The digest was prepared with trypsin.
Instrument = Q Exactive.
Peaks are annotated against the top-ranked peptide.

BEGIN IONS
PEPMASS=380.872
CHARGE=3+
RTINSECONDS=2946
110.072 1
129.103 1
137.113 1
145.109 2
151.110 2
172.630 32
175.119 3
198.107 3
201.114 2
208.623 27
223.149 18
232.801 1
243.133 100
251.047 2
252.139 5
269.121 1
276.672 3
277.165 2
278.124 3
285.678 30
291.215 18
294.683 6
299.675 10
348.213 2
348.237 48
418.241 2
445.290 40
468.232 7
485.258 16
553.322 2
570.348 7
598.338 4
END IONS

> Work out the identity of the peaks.
tag ion = 145.109, b1++ = 151.110, b2++ = 208.623, y3++ = 223.149, b3-H3PO4++ = 243.133, y1 = 291.215, b4-H3PO4++ = 299.675, precursor-H3PO4+++ = 348.213, y2 = 348.237, y3 = 445.290, b3-H3PO4 = 485.258, b4-H3PO4 = 598.338

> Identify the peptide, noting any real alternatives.
[iTRAQ4plex]-RDS[Phospho]LPGK[iTRAQ4plex]
How sure: confident, 99%
Competing matches: none in contention

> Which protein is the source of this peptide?
Kinesin-associated protein 3 (Kifap3, P70188), residues 100 to 106.

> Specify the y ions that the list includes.
y1, y2 and y3.

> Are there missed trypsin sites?
The enzyme failed to cut after R1, giving a count of 1.

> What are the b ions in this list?
b1 and b2.